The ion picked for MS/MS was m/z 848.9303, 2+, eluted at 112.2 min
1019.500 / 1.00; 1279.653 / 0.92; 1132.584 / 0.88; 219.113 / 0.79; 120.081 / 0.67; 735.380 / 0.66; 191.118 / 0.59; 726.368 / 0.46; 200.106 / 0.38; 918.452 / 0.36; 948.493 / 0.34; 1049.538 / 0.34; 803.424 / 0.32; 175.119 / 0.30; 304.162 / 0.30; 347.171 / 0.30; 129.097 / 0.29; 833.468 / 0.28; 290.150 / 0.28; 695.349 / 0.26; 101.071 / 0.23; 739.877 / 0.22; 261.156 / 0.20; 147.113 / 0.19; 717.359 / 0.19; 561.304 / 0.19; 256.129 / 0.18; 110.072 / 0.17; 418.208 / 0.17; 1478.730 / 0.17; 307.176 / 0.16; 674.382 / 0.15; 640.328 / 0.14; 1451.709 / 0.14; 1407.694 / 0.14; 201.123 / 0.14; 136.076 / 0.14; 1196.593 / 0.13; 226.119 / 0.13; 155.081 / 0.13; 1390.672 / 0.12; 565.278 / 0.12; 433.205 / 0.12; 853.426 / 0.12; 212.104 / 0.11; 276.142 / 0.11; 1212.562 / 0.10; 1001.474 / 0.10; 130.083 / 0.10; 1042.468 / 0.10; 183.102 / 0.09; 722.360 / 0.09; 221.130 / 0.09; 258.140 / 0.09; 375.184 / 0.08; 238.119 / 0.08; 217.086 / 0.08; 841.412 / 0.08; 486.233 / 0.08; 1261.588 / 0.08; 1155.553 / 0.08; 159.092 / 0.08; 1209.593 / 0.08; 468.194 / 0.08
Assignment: AFAQFLTDEIKEER
Confidence: firm, 99%
Modifications: none
Monoisotopic mass: 1695.8468 Da
Precursor mass error: -0.4 ppm
Share of listed intensity explained: 55%
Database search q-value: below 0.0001
Neutral mass: 1695.846 Da
Peak identities: 1019.500 is y8 | 1279.653 is y10 | 1132.584 is y9 | 219.113 is b2 | 120.081 is imm. F | 191.118 is a2 | 918.452 is y7 | 803.424 is y6 | 175.119 is y1 | 304.162 is y2 | 347.171 is int FAQ | 290.150 is b3 | 695.349 is y11-H2O++ | 101.071 is imm. Q | 739.877 is y12++ | 561.304 is y4 | 418.208 is b4 | 674.382 is y5 | 640.328 is y10++ | 1390.672 is y11-NH3 | 565.278 is b5 | 433.205 is y3

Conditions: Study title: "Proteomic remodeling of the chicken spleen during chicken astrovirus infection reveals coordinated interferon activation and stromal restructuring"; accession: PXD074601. The material is from Gallus gallus. The study asks how chicken astrovirus infection, linked to white chick syndrome, changes the spleen proteome. Twenty-one-day-old specific-pathogen-free White Leghorn chickens were orally infected with the virus or given PBS, and spleens taken 4 days later were compared by label-free quantitative proteomics and integrated with earlier RNA-seq data. Sample details: strain: specific-pathogen-free White Leghorn; material: spleen; time: 4 days post-infection. Proteolytic enzyme: trypsin. Instrument | Q Exactive.